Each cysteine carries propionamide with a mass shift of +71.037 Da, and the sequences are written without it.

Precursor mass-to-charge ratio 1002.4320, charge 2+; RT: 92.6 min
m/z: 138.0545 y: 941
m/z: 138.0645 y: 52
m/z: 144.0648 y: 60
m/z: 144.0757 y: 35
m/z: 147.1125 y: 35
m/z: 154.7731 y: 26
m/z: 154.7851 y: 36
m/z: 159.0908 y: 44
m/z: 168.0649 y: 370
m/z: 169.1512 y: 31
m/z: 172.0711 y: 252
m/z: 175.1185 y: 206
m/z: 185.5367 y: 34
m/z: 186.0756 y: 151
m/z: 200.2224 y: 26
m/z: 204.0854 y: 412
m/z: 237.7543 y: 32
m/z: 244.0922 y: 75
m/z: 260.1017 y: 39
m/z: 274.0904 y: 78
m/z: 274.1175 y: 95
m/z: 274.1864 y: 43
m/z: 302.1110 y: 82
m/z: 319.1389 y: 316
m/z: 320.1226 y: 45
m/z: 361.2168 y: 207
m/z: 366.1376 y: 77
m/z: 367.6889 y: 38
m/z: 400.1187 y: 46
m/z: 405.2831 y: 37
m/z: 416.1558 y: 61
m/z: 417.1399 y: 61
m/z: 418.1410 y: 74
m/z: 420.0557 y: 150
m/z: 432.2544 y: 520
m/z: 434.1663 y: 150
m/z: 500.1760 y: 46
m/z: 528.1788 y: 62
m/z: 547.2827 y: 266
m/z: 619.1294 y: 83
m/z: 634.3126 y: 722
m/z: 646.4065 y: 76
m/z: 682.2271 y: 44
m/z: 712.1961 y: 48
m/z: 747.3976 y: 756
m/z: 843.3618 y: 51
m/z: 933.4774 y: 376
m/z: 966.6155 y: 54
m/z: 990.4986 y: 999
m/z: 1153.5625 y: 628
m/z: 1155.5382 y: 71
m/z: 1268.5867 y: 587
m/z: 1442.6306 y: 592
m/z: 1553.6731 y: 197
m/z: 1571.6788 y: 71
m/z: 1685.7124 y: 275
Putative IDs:
1. NGFDQCDYGWLSDASVR | confident, 99%
Mods: only the fixed ones; Formula: C86H122N24O30S; Precursor error: +0.8 ppm; Protein: Versican core protein (VCAN, P13611); Position in protein: 289-305; Precursor neutral mass: 2002.849 Da; Residues whose order the peaks leave open: N1-G2
Explained peaks:
- y1, 175.1185
- y2, 274.1864
- y3, 361.2168
- y4, 432.2544
- y5, 547.2827
- y6, 634.3126
- y7, 747.3976
- y8, 933.4774
- y9, 990.4986
- y10, 1153.5625
- y11, 1268.5867
- y12, 1442.6306
- y14, 1685.7124
- y14 2+, 843.3618
- b2, 172.0711
- b3, 319.1389
- b4, 434.1663
- y13-NH3, 1553.6731
- b3-NH3, 302.1110
- b4-H2O, 416.1558
- b4-NH3, 417.1399
- a2, 144.0757
- int(DQ), 244.0922
- int(GFD), 320.1226
- int(DQC), 418.1410
- imm. W, 159.0908

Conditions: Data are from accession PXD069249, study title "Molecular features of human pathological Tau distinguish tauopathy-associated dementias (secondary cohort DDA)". Sample from Homo sapiens. Sample conditions: material: brain tissue, Brodmann area 39; extract: sarkosyl-insoluble fraction; clinical group: progressive supranuclear palsy. Protease: trypsin. Precursors were fragmented using HCD; instrument: Q Exactive HF.